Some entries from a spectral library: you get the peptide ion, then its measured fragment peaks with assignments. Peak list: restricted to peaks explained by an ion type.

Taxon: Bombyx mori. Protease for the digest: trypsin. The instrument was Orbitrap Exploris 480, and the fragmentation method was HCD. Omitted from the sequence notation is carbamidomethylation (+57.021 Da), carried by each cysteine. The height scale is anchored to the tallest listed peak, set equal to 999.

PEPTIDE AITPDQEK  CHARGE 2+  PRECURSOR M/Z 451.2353
101.071:38 <immonium Q>
102.055:40 <immonium E>
129.102:374 <y1-H2O>
130.087:80 <y1-NH3>
147.113:153 <y1>
157.134:999 <a2>
171.114:67 <int(TP-CO)>
185.129:404 <b2>
199.108:37 <int(TP)>
215.140:32 <int(IT)>
258.147:49 <y2-H2O>
286.177:50 <b3>
308.651:222 <y5++>
341.146:99 <int(PDQ)>
350.171:58 <y6-H2O++>
359.175:70 <y6++>
386.205:69 <y3-H2O>
404.215:94 <y3>
470.189:81 <int(PDQE)>
519.242:142 <y4>
616.295:526 <y5>
699.335:65 <y6-H2O>
717.343:400 <y6>
Assignment confidence: 99%

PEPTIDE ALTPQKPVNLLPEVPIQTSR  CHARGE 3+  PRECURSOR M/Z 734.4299
157.134:140 <a2>
169.134:27 <int(PV-CO)>
175.119:77 <y1>
183.150:81 <int(LP-CO)>
185.129:157 <b2>
197.129:32 <int(PV)>
199.108:82 <int(TP)>
211.145:53 <int(LP)>
226.119:66 <int(PQ)>
227.103:330 <int(PE)>
286.177:94 <b3>
326.172:143 <int(PEV)>
339.204:30 <int(PIQ)>
351.202:51 <y6++>
354.214:83 <int(PQK)>
424.260:32 <int(PVNL)>
439.259:28 <int(LPEV)>
466.274:29 <b9-H2O++>
475.280:27 <b9++>
491.261:32 <y4>
513.784:84 <y9++>
522.816:30 <b10-H2O++>
531.819:28 <b10++>
664.379:70 <int(PQKPVN)>
684.372:30 <y6-NH3>
701.396:507 <y6>
800.466:150 <y7>
929.508:69 <y8>
949.550:183 <b9>
1009.540:34 <y9-NH3>
1026.561:999 <y9>
1062.635:124 <b10>
1139.650:26 <y10>
1175.724:46 <b11>
Assignment confidence: 99%

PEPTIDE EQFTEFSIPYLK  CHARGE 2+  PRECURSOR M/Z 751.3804
240.099:355 <b2-H2O>
241.081:67 <b2-NH3>
258.109:268 <b2>
260.198:174 <y2>
360.157:89 <int(FTE-H2O)>
374.209:145 <int(IPY)>
378.166:47 <int(FTE)>
387.168:90 <b3-H2O>
423.261:59 <y3>
488.211:83 <b4-H2O>
520.315:999 <y4>
633.405:60 <y5>
867.499:216 <y7>
996.540:127 <y8>
1097.595:148 <y9>
1244.647:93 <y10>
Assignment confidence: 99%

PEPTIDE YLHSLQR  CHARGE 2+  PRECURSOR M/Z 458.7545
101.071:278 <immonium Q>
110.072:931 <immonium H>
112.087:106 <immonium R-NH3>
136.076:999 <immonium Y>
158.093:123 <y1-NH3>
175.119:695 <y1>
225.099:83 <int(HS)>
249.160:324 <a2>
251.151:93 <int(LH)>
286.152:57 <y2-NH3>
303.180:56 <y2>
311.675:245 <y5-H2O++>
320.681:758 <y5++>
368.215:61 <y6-H2O++>
377.225:107 <y6++>
396.205:55 <b3-H2O>
414.217:95 <b3>
416.263:119 <y3>
503.295:754 <y4>
623.333:61 <y5-NH3>
640.355:644 <y5>
753.443:71 <y6>
Assignment confidence: 99%

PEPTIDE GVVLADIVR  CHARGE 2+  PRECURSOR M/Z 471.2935
129.103:933 <a2>
157.098:420 <b2>
158.091:70 <y1-NH3>
175.119:461 <y1>
185.165:332 <int(VL-CO)>
213.161:145 <int(VL)>
256.166:302 <b3>
257.164:101 <y2-NH3>
274.188:76 <y2>
300.157:109 <int(LAD)>
387.273:342 <y3>
399.227:54 <int(VLAD)>
502.301:279 <y4>
573.338:999 <y5>
686.422:989 <y6>
785.494:489 <y7>
Assignment confidence: 99%

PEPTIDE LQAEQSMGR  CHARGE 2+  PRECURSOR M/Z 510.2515
175.119:130 <y1>
214.155:36 <a2>
225.124:144 <b2-NH3>
232.141:84 <y2>
242.151:307 <b2>
313.188:52 <b3>
329.146:29 <int(QAE)>
363.183:41 <y3>
444.703:147 <y8-H2O++>
450.214:134 <y4>
561.251:58 <y5-NH3>
578.272:192 <y5>
689.310:26 <y6-H2O>
707.316:215 <y6>
761.327:33 <y7-NH3>
778.353:999 <y7>
889.384:149 <y8-NH3>
906.413:74 <y8>
Assignment confidence: 99%